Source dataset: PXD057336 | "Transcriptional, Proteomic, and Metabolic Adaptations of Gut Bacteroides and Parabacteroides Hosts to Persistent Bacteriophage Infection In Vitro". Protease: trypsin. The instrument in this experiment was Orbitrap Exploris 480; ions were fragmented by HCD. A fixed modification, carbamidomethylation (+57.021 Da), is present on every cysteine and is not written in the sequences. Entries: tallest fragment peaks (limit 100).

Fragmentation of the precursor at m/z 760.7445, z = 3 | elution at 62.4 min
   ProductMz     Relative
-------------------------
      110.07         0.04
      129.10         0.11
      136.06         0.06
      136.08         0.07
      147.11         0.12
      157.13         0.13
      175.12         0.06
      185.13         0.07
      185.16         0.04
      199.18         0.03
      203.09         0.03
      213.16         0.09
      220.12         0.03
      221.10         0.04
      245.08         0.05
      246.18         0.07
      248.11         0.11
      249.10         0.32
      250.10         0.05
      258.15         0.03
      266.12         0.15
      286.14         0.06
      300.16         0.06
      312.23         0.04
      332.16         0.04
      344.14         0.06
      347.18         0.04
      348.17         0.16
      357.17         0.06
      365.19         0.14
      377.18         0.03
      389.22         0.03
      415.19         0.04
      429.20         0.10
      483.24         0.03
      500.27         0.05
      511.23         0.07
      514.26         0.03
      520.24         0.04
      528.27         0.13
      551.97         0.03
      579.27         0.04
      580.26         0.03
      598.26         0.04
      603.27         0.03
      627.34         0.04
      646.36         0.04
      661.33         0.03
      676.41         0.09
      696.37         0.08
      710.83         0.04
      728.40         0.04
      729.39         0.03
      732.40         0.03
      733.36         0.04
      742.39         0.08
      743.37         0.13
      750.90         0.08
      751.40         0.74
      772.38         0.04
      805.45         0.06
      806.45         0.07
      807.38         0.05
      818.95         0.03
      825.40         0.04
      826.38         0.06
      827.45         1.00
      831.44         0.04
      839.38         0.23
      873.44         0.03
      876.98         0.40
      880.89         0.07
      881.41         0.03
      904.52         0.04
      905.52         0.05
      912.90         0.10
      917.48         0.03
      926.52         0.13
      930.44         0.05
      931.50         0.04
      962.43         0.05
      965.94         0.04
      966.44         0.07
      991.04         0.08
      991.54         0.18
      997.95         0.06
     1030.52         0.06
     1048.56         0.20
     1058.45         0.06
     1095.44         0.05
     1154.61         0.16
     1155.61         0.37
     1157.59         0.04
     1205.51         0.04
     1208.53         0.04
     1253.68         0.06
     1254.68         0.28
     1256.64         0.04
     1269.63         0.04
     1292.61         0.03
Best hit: ALDEVVPPNRIESISVEKER, probable, 90%
Mods: none
Monoisotopic mass: 2279.2121 Da
Error: -0.2 ppm
Share of listed intensity explained: 28%
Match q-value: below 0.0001
Ion assignments: 827.45 y14++; 876.98 y15++; 1048.56 y18++; 528.27 b5+; 926.52 y16++; 157.13 a2+; 429.20 b4+; 991.04 y17++; 185.13 b2+; 175.12 y1+; 344.14 DEV internal; 300.16 b3+; 500.27 a5+; 627.34 b6+; 917.48 b9-H2O+; 729.39 y6-H2O+
Apparently also in the isolation window: QHVYSVEPFSVVK [z=2] - 147.11 y1+; 246.18 y2+; 266.12 b2+; 365.19 b3+; 805.45 y7+; 991.54 y9+; 1154.61 y10+; 1253.68 y11+